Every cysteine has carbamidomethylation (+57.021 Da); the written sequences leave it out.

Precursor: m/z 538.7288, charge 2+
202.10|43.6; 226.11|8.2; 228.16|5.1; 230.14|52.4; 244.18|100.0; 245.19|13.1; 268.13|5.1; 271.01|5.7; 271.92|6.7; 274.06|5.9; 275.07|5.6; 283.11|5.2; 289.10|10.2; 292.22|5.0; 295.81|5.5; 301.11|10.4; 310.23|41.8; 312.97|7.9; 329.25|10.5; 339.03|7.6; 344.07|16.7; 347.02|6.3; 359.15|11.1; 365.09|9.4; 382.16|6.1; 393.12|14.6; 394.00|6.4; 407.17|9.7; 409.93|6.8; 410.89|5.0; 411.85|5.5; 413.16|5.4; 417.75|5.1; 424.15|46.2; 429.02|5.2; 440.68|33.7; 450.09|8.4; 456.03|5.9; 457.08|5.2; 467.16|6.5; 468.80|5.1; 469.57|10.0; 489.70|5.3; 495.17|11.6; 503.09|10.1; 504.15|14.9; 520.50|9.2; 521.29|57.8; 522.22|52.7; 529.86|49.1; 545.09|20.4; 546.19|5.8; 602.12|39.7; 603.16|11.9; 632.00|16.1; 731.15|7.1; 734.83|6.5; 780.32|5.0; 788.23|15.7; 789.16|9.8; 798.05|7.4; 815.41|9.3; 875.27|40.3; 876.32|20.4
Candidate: SNSGEGGEDPK
Estimated confidence: near certain, 99%
Modifications: none
Theoretical neutral mass: 1075.4418 Da
Share of listed intensity explained: 43%
Bonds covered: 8 of 10
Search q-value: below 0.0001
Species: Bacillus subtilis
Observed mass: 1075.443 Da
Fragment ions: 244.18 = y2 +PK, 359.15 = y3 +D, 545.09 = y5 +GE, 602.12 = y6 +G, 731.15 = y7 +E, 788.23 = y8 +G, 875.27 = y9 +S, 495.17 = y10++ +N, 202.10 = b2 +SN, 289.10 = b3 +S, 226.11 = y2-H2O, 271.01 = b3-H2O, 271.92 = b3-NH3, 504.15 = a6, 529.86 = parent-H2O++, 546.19 = y5 isotope, 603.16 = y6 isotope, 789.16 = y8 isotope, 876.32 = y9 isotope

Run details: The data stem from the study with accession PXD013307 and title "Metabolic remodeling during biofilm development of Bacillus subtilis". The sample comes from Bacillus subtilis subsp. subtilis NCIB 3610 = ATCC 6051 = DSM 10. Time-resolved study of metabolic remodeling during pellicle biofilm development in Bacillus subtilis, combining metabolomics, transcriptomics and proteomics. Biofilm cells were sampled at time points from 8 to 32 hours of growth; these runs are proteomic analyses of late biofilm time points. Recorded for this sample: strain: NCIB 3610; material: pellicle biofilm cells; time: 28 h. Proteolysis: trypsin. Precursor fragmentation: HCD. Expect fragment mass errors of up to 0.5 m/z.